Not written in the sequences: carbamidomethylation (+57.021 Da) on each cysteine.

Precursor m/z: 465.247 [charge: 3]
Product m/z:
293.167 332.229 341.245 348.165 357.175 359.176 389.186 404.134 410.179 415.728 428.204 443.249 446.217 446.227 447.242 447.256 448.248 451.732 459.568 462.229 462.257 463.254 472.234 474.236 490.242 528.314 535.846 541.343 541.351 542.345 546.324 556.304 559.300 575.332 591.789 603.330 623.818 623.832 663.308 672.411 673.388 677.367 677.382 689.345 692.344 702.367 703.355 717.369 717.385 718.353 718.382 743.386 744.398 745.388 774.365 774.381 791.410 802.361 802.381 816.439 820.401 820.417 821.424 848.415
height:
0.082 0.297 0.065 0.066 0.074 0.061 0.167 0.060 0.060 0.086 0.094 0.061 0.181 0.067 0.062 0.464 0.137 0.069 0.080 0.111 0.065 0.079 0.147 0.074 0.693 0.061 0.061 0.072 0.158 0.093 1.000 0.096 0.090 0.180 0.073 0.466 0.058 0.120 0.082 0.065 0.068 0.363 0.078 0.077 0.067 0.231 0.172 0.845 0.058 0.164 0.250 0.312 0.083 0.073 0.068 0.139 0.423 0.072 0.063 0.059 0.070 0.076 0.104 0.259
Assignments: y3 at 332.229, y4 at 447.256, y5 at 546.324, y6 at 677.367, y7 at 791.410, b4 at 490.242, b5 at 603.330, b6 at 717.369, b7 at 848.415, b8(2+) at 474.236, y5-18 at 528.314, y7-17 at 774.381, b4-18 at 472.234, b5-18(2+) at 293.167, a5 at 575.332, a7 at 820.417, prec-17(3+) at 459.568, INM internal at 359.176
ID: RMTTINMVDGKK [0.99]
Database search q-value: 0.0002 | Taxon: Candidatus Lokiarchaeum | Neutral mass: 1392.719 Da | Order not shown by the fragments: R1-T4, G10-K12

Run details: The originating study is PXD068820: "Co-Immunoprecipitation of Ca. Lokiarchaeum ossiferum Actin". Organism(s): Candidatus Lokiarchaeum ossiferum. Conditions of this sample: material: formaldehyde-crosslinked cell lysate; treatment: IgG beads (control); extract: immunoprecipitation, on-bead digest. The proteins had been digested by trypsin. The instrument in this experiment was timsTOF HT.